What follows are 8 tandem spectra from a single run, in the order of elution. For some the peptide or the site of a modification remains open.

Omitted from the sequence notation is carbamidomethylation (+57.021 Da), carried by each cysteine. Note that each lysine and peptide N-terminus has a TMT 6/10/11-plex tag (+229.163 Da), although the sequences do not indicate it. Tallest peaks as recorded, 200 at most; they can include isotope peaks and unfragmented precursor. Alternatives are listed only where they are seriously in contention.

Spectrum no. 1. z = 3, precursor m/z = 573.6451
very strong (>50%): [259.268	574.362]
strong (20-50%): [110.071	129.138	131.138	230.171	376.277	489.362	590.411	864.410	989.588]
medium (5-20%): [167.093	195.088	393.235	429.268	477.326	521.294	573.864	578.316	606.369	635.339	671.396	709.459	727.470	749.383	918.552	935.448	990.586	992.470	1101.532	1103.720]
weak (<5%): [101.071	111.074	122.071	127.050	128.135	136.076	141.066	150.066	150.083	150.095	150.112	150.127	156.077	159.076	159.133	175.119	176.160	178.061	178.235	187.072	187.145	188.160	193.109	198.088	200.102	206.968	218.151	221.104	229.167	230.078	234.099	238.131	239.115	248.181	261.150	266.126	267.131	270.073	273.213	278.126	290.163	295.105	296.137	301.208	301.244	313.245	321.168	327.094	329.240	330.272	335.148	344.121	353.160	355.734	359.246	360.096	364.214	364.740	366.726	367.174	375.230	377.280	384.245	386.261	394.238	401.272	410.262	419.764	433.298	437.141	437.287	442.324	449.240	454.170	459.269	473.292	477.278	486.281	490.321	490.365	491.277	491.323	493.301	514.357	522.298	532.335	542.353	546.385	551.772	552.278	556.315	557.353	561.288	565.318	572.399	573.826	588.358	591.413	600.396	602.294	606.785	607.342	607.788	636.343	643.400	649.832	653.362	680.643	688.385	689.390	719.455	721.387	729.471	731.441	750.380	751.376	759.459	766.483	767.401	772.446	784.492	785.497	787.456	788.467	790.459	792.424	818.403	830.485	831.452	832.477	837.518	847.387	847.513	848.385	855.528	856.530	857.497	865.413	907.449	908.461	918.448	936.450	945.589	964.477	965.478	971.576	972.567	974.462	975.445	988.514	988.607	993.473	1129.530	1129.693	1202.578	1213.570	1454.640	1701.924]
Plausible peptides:
1. YQGGNN(+0.98)AGHTIK (0.98)
Bonds covered: 11 of 11
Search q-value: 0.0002
Organism: Bacillus subtilis
Observed mass: 1717.913 Da
Explained peaks:
ion	m/z
immonium Q	101.071
immonium H	110.071
immonium H isotope	111.074
reporter	128.135
reporter	129.138
reporter	131.138
immonium Y	136.076
int. N(+0.98)A-CO	159.076
int. GH-CO	167.093
int. N(+0.98)A	187.072
int. GH	195.088
int. HT-H2O	221.104
int. NN(+0.98)	230.078
intact tag	230.171
int. HT	239.115
int. AGH	266.126
int. AGH isotope	267.131
int. GHT-H2O	278.126
int. GHT	296.137
int. GGNN(+0.98)	344.121
int. AGHT	367.174
y1	376.277
y1 isotope	377.280
b1	393.235
b1 isotope	394.238
y2	489.362
y2 isotope	490.365
a2	493.301
b2	521.294
b2 isotope	522.298
b3-NH3	561.288
y3-H2O	572.399
b3	578.316
y3	590.411
y3 isotope	591.413
b10-H2O 2+	606.785
a4	607.342
b4	635.339
b4 isotope	636.343
y4-H2O	709.459
a5	721.387
y4	727.470
b5	749.383
b5 isotope	750.380
y5-H2O	766.483
y5	784.492
y5 isotope	785.497
y6-H2O	837.518
b6-NH3	847.387
b6-NH3 isotope	848.385
y6	855.528
y6 isotope	856.530
b6	864.410
b6 isotope	865.413
a7	907.449
a7 isotope	908.461
b7	935.448
b7 isotope	936.450
a8	964.477
a8 isotope	965.478
b8-H2O	974.462
b8-NH3	975.445
b8	992.470
b8 isotope	993.473
a9	1101.532
b9	1129.530

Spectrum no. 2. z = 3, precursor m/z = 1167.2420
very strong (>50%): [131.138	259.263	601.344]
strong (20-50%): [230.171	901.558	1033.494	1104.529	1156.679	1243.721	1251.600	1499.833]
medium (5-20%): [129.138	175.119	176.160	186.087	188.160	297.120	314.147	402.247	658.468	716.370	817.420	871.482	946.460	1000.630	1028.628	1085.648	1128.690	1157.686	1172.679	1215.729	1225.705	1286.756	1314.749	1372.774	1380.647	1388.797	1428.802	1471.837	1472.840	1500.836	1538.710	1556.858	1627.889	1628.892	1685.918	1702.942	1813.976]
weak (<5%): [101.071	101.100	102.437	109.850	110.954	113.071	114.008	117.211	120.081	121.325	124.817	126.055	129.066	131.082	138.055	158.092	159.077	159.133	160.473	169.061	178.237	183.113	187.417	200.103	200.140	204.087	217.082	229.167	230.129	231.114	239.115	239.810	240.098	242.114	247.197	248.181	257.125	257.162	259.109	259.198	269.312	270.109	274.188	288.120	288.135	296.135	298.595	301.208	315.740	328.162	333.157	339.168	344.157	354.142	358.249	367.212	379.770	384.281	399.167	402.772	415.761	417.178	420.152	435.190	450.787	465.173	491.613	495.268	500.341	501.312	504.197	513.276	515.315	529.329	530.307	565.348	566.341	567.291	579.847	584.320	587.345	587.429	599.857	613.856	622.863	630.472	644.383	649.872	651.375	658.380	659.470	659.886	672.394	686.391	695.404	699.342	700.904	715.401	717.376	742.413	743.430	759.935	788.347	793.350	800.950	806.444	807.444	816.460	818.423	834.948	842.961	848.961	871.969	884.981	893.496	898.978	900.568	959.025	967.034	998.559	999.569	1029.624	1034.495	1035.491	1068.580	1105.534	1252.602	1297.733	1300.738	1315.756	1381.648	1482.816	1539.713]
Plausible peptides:
1. KQNQQSAAGQQGQ(+0.98)FGTEFASETDAQQVR via the M+1 peak (0.85)
Bonds covered: 23 of 27
Organism: Bacillus subtilis
Observed mass: 3498.704 Da (M+1 peak)
Explained peaks:
ion	m/z
immonium Q	101.071
immonium F	120.081
int. AG	129.066
reporter	129.138
int. SA-CO	131.082
reporter	131.138
y1-NH3	158.092
int. SA	159.077
y1	175.119
int. GQ	186.087
int. AQ	200.103
int. SE	217.082
intact tag	230.171
int. QQ	257.125
y2-NH3	257.162
int. GTE-H2O	270.109
y2	274.188
int. GTE	288.120
int. GQQ	314.147
int. AQQ	328.162
int. QQS	344.157
b2 2+	358.249
y3	402.247
int. Q(+0.98)FGT	435.190
y4-NH3	513.276
y4	530.307
y5-NH3	584.320
b1	587.429
y5	601.344
b9 2+	686.391
y6-NH3	699.342
y6	716.370
y6 isotope	717.376
y7	817.420
y7 isotope	818.423
b12 2+	842.961
b13-NH3 2+	898.978
y8	946.460
y9	1033.494
y9 isotope	1034.495
b5	1085.648
y10	1104.529
y10 isotope	1105.534
b6	1172.679
a7	1215.729
b7-H2O	1225.705
b7	1243.721
y11	1251.600
y11 isotope	1252.602
a8	1286.756
b8-NH3	1297.733
b8	1314.749
b8 isotope	1315.756
y12	1380.647
y12 isotope	1381.648
a10	1471.837
a10 isotope	1472.840
b10-NH3	1482.816
b10	1499.833
b10 isotope	1500.836
y14	1538.710
y14 isotope	1539.713
b11	1627.889
b11 isotope	1628.892

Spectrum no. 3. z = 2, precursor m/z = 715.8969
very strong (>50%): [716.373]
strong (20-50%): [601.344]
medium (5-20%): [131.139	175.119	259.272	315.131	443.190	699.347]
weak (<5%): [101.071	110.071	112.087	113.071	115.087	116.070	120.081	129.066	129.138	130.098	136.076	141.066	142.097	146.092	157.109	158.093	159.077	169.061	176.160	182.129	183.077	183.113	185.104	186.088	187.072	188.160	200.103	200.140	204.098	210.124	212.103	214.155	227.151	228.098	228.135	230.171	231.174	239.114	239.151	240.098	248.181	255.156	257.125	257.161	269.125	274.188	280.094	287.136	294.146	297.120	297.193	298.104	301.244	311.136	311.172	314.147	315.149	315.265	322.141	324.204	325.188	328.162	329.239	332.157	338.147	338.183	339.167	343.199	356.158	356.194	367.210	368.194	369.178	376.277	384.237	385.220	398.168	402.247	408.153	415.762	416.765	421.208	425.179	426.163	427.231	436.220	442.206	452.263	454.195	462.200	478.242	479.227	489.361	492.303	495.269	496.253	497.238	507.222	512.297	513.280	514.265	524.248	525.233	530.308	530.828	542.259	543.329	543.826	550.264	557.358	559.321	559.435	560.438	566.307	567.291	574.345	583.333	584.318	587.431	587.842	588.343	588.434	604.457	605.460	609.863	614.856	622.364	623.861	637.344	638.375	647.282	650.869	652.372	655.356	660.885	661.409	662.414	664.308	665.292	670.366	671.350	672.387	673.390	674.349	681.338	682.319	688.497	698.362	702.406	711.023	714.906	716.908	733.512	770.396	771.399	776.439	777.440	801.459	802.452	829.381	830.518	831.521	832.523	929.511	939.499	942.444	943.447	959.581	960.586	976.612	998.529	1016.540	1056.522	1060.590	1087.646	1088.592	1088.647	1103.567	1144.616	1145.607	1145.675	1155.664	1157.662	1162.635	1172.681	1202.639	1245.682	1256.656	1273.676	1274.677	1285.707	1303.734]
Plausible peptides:
1. VYYN(+0.98)GDIK (0.65)
Observed mass: 1429.779 Da
Explained peaks:
ion	m/z
reporter	129.138
reporter	131.139
immonium Y	136.076
intact tag	230.171
intact tag isotope	231.174
a1	301.244
b1	329.239
y1	376.277
y2	489.361
b2	492.303
y4	661.409
y4 isotope	662.414
b4	770.396
b4 isotope	771.399
y5	776.439
y5 isotope	777.440
y6	939.499
b6	942.444
b6 isotope	943.447

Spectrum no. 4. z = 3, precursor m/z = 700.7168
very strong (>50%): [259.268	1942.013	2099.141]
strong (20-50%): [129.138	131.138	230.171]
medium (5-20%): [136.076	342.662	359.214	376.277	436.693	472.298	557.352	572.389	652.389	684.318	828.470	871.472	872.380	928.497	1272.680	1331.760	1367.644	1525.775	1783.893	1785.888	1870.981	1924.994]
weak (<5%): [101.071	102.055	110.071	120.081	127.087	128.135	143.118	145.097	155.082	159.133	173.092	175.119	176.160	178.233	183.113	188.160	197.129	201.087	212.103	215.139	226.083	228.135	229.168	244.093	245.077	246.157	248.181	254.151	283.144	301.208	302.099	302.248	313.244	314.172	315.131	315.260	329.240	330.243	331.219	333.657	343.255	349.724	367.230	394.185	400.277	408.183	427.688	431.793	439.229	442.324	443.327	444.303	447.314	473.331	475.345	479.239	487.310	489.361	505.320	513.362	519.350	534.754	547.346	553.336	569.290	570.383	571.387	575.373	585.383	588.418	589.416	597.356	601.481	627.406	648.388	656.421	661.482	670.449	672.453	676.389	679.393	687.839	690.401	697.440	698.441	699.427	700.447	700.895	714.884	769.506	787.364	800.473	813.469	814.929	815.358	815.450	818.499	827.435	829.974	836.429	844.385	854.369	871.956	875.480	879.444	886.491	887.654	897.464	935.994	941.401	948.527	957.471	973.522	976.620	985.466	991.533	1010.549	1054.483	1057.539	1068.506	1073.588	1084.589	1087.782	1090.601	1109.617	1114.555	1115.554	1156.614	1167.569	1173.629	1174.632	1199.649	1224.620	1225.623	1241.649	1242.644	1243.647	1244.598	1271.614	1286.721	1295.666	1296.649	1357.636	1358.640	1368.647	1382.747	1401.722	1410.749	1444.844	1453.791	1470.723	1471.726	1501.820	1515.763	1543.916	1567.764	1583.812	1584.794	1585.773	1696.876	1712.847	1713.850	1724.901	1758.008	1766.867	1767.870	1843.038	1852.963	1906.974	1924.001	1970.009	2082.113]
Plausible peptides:
1. EILNEYVIGQDQAK with a sodium ion in place of a proton (+21.982 Da) (unlocalised) (0.90)
Organism: Bacillus subtilis
Observed mass: 2099.129 Da
Explained peaks:
ion	m/z
immonium Q	101.071
immonium E	102.055
reporter	128.135
reporter	129.138
reporter	131.138
immonium Y	136.076
intact tag	230.171
a1	331.219
b1	359.214
y1	376.277
a2	444.303
y2	447.314
b2	472.298
y3	575.373
b3	585.383
a5	800.473
y12 2+	814.929
b5	828.470
y13 2+	871.472
y6-H2O	879.444
y6	897.464
b6-H2O	973.522
b6	991.533
y7	1010.549
b7	1090.601
y8	1109.617
y9	1272.680
y10	1401.722
y11	1515.763
b11	1525.775

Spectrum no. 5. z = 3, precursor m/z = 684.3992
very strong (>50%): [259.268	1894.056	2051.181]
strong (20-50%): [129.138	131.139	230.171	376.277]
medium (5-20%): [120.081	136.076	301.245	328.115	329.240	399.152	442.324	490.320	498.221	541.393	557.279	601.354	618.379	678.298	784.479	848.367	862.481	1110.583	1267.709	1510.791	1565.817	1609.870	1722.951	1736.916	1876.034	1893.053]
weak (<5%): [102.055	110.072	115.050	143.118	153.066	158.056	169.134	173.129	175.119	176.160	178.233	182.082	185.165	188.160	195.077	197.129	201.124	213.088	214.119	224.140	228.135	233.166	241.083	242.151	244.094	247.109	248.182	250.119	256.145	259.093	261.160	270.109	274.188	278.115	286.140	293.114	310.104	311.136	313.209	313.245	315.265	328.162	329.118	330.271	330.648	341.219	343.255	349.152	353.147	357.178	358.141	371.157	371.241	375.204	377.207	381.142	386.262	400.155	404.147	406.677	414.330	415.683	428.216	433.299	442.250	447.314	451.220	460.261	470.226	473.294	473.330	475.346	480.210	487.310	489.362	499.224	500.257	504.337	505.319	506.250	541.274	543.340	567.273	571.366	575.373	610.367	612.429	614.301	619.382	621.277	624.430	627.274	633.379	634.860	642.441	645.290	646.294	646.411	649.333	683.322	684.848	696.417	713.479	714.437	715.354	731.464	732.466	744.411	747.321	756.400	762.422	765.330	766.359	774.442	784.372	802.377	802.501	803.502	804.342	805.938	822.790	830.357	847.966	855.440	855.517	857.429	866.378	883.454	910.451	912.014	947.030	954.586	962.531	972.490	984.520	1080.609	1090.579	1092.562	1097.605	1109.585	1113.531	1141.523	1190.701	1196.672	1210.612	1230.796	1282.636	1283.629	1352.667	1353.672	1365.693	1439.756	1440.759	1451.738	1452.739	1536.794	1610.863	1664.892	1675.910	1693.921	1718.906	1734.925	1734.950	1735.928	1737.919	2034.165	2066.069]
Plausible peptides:
1. VLVAGDAVITVEQEK with a sodium ion in place of a proton (+21.982 Da) (unlocalised) (0.90)
Organism: Bacillus subtilis
Observed mass: 2050.176 Da
Explained peaks:
ion	m/z
immonium E	102.055
reporter	129.138
reporter	131.139
intact tag	230.171
a1	301.245
b1	329.240
y1	376.277
a2	414.330
b2	442.324
y2-H2O	487.310
y2	505.319
b3	541.393
b4	612.429
y3	633.379
b6	784.479
b7	855.517
b8	954.586
y6	984.520
y7	1097.605
y8	1196.672
y9	1267.709
y11	1439.756
y11 isotope	1440.759
y12	1510.791
y13	1609.870
y13 isotope	1610.863
b14	1675.910
y14	1722.951
precursor	2051.181

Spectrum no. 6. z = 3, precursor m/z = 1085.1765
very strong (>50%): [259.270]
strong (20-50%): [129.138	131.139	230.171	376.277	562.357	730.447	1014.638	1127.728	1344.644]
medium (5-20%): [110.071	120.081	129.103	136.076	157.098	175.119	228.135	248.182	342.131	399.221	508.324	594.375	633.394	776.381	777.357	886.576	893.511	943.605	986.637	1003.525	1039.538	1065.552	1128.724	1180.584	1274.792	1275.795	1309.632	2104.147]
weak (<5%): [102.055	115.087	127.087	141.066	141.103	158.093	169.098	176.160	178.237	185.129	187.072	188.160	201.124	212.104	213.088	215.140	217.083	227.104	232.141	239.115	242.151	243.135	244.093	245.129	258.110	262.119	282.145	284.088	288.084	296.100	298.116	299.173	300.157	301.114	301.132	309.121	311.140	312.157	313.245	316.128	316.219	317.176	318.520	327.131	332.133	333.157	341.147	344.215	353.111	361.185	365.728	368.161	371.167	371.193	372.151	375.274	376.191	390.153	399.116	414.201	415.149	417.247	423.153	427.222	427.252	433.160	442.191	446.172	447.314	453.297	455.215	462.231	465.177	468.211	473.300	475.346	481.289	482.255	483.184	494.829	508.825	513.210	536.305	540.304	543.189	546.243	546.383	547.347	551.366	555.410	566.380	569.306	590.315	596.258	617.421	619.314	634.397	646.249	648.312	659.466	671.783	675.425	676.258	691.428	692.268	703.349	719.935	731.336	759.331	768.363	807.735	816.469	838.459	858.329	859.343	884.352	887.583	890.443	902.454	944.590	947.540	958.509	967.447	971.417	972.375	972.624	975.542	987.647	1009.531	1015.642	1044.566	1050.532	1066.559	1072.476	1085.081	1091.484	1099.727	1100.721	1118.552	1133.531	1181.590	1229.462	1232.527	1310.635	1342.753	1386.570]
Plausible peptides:
1. GENPDYHTEDLFNAIENGDYPAWK (0.60)
Observed mass: 3252.508 Da
Explained peaks:
ion	m/z
immonium E	102.055
immonium H	110.071
immonium F	120.081
reporter	129.138
reporter	131.139
immonium Y	136.076
intact tag	230.171
int. NAI	299.173
int. ENG	301.114
int. NPD	327.131
int. FNA	333.157
int. ENP	341.147
y4 2+	365.728
int. DLF	376.191
y1	376.277
int. IENG	414.201
int. HTED	483.184
int. PDYH	513.210
y2	562.357
y3	633.394
y3 isotope	634.397
y4	730.447
y5	893.511
y7	1065.552
y7 isotope	1066.559

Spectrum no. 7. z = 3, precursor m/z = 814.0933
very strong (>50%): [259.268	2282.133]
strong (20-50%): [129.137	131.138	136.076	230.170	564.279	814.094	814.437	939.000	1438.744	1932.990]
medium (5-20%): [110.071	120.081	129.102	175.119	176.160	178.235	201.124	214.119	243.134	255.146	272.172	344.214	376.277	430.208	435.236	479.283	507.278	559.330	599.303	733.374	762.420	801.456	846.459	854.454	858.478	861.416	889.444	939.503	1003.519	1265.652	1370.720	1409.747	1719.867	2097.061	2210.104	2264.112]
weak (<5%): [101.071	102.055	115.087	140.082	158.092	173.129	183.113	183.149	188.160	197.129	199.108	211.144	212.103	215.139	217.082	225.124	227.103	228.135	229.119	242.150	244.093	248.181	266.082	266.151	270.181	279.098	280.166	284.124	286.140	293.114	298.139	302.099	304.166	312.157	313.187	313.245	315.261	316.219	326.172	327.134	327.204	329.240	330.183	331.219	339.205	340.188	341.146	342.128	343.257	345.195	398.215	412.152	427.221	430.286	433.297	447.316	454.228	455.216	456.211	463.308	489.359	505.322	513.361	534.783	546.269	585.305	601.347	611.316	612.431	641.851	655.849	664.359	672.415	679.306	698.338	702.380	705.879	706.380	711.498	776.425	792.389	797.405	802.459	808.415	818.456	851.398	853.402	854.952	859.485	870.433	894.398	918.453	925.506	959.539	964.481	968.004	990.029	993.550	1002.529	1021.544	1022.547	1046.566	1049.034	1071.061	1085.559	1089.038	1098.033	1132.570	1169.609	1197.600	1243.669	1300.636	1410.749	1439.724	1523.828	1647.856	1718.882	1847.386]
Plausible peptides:
1. NYPELISELQIPLDEYPR with a sodium ion in place of a proton (+21.982 Da); the site is not settled (0.90)
Organism: Bacillus subtilis
Observed mass: 2439.258 Da
Explained peaks:
ion	m/z
immonium Q	101.071
immonium E	102.055
reporter	129.137
reporter	131.138
immonium Y	136.076
y1-NH3	158.092
y1	175.119
intact tag	230.170
y2-NH3	255.146
y2	272.172
a1	316.219
int. PLD	326.172
int. QIP	339.205
int. PEL	340.188
b1	344.214
y3	435.236
int. PLDE	455.216
a2	479.283
b2	507.278
y4-H2O	546.269
y4	564.279
y5	679.306
b4	733.374
y6	792.389
precursor-NH3 3+	808.415
precursor 3+	814.094
b5	846.459
y14 2+	854.454
y14 2+ isotope	854.952
y7	889.444
b6	959.539
y8	1002.529
b7	1046.566
y17 2+	1049.034
a8	1169.609
b8	1197.600
y10	1243.669
a10	1410.749
b10	1438.744
y17	2097.061

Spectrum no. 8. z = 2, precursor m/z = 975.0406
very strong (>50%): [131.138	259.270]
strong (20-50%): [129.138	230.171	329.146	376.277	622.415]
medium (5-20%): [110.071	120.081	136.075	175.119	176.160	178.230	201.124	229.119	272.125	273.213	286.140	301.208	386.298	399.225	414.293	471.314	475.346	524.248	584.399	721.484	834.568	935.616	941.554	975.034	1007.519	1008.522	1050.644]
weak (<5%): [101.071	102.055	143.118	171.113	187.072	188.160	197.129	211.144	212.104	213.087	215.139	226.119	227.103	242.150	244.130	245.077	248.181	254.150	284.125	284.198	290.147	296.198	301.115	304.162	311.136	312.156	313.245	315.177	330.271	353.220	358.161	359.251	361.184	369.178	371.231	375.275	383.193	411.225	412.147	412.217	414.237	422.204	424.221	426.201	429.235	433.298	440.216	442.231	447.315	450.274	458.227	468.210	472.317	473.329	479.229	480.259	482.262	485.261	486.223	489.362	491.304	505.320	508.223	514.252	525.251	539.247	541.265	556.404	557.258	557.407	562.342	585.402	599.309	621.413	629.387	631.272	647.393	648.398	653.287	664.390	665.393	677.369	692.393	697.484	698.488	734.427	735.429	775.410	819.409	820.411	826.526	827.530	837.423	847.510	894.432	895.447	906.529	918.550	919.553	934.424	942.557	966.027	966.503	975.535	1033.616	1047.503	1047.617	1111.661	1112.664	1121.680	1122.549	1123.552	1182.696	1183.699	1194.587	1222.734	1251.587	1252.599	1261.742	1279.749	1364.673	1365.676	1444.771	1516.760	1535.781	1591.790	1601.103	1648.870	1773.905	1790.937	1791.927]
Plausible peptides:
1. AIGLLEDLGAIEYADR via the M+1 peak (0.99)
Bonds covered: 15 of 15
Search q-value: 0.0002
Organism: Bacillus subtilis
Observed mass: 1948.067 Da (M+1 peak)
Explained peaks:
ion	m/z
immonium E	102.055
reporter	129.138
reporter	131.138
immonium Y	136.075
y1	175.119
intact tag	230.171
int. LGA	242.150
a1	273.213
int. IGL	284.198
int. DLG	286.140
y2	290.147
b1	301.208
int. LED	358.161
y3	361.184
a2	386.298
b2	414.293
b3	471.314
b3 isotope	472.317
y4	524.248
y4 isotope	525.251
a4	556.404
a4 isotope	557.407
b4	584.399
b4 isotope	585.402
y5	653.287
b5	697.484
b5 isotope	698.488
y7-H2O	819.409
y7-H2O isotope	820.411
b6	826.526
b6 isotope	827.530
y8	894.432
b7	941.554
b7 isotope	942.557
precursor-NH3 2+	966.027
y9	1007.519
y9 isotope	1008.522
b9	1111.661
b9 isotope	1112.664
y10	1122.549
y10 isotope	1123.552
b10	1182.696
b10 isotope	1183.699
y11	1251.587
y11 isotope	1252.599
y12	1364.673
y12 isotope	1365.676
y14-H2O	1516.760

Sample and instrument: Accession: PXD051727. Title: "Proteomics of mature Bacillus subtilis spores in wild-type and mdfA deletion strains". Sample: Bacillus subtilis PY79. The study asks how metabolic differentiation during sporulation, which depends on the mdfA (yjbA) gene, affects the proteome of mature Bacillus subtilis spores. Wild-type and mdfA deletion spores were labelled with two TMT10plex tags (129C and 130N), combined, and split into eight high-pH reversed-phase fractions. The peptides result from digestion with trypsin. Spectra were acquired on Orbitrap Fusion.